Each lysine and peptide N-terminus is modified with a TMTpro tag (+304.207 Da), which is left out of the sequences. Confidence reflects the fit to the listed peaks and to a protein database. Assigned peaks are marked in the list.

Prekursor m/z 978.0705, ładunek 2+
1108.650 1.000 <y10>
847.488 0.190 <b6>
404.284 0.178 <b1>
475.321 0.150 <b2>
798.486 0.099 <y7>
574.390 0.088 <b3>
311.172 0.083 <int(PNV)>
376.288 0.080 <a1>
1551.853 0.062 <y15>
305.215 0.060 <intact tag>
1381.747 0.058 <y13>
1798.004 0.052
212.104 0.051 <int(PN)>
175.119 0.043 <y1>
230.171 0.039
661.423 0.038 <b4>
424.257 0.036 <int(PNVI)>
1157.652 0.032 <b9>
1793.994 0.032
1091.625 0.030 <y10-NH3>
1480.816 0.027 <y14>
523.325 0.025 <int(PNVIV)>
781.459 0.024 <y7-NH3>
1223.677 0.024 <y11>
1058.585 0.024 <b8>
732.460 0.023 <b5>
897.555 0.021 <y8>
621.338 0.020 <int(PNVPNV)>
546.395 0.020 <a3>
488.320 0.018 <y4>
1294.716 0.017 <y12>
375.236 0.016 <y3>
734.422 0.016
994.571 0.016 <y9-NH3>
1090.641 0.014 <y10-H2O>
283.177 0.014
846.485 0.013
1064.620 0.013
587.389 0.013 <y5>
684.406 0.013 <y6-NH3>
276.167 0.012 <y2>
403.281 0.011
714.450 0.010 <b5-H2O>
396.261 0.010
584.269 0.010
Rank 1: VAVSADPNVPNVIVTR (confidence 0.99)
PTMs: only the fixed ones; Theoretical neutral mass: 1954.1172 Da; Mass error: +4.7 ppm; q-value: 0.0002; Protein's organism: Mus musculus; Stretches of unproven order: P7-N8, P10-N11

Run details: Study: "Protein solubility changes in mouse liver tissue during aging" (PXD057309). Taxon: Mus musculus. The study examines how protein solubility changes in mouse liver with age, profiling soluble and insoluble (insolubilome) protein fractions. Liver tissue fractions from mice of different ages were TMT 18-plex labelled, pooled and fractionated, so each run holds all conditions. Sample conditions: run type: fraction series; material: liver; fraction: 40. The digestion used trypsin. Data were collected with HCD fragmentation on Orbitrap Exploris 480.